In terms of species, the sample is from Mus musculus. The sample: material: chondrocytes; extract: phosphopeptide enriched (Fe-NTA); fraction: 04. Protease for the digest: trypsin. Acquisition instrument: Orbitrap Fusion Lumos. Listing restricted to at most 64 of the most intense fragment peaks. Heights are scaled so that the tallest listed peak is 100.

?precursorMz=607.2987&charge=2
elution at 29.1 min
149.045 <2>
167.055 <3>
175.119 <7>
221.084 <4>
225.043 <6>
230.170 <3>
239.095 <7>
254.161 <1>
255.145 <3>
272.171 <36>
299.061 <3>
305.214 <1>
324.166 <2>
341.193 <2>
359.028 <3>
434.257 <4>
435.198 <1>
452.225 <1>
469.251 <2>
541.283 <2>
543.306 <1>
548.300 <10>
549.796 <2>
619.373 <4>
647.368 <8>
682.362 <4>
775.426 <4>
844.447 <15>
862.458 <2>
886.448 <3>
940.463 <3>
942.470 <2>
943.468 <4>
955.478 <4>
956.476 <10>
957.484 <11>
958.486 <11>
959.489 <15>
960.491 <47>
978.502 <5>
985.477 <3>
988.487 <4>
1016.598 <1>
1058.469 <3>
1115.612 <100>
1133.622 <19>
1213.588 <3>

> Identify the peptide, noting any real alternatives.
(+304.21)-ENVQS(+79.97)PR (prob. 0.99)

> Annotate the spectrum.
175.119 = y1, 254.161 = y2-18, 255.145 = y2-17, 272.171 = y2, 305.214 = cleaved tag, 341.193 = y3-98, 434.257 = b1, 469.251 = y4-98, 548.300 = b2, 619.373 = a3, 647.368 = b3, 682.362 = y6-98, 775.426 = b4, 844.447 = b5-98, 1213.588 = precursor

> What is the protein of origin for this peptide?
Nestin (Nes, Q6P5H2), residues 890 to 896.

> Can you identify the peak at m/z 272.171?
Ion: y2. m/z: 272.171. Corresponds to the last 2 residues (PR), charge 1+.

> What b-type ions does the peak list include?
b1, b2, b3 and b4.